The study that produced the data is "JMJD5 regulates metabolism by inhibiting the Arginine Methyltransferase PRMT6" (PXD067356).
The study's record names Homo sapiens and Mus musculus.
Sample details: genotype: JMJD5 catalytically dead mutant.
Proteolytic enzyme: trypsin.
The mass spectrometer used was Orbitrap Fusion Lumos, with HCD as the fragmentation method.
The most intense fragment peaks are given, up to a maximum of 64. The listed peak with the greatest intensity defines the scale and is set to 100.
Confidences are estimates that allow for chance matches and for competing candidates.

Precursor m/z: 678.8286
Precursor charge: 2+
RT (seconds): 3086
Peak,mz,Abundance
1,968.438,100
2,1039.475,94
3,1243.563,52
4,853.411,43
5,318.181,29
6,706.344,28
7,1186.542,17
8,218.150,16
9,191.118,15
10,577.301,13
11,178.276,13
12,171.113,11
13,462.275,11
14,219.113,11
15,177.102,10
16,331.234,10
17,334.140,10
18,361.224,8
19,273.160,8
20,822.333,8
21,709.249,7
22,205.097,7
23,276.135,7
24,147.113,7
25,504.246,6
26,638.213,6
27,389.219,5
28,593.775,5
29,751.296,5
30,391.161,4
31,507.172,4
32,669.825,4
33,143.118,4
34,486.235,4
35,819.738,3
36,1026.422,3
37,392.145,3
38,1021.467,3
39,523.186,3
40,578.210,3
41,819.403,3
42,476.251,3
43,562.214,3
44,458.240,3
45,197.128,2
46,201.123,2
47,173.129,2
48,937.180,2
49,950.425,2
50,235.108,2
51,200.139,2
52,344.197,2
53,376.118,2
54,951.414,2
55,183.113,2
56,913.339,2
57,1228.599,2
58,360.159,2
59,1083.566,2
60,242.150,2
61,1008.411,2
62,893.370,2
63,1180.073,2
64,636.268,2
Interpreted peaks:
147.113  y1 +K
218.150  y2 +A
331.234  y3 +I
462.275  y4 +M
577.301  y5 +D
706.344  y6 +E
853.411  y7 +F
968.438  y8 +D
1039.475  y9 +A
1186.542  y10 +F
593.775  y10++
1243.563  y11 +G
171.113  b2 +LG
318.181  b3 +F
389.219  b4 +A
504.246  b5 +D
1026.422  b9
200.139  y2-H2O
201.123  y2-NH3
950.425  y8-H2O
951.414  y8-NH3
1021.467  y9-H2O
486.235  b5-H2O
1008.411  b9-H2O
143.118  a2
361.224  a4
476.251  a5
669.825  precursor-H2O++
177.102  int GF-CO
191.118  int FA-CO
205.097  int GF
219.113  int FA
276.135  int GFA
334.140  int FAD
360.159  int DMI
376.118  int EDM
391.161  int GFAD
392.145  int DFE
507.172  int DFED
523.186  int FEDM
Call: LGFADFEDMIAK [0.99]
Bonds covered: 11 of 11; Measured neutral mass: 1355.643 Da; Stretches of unproven order: none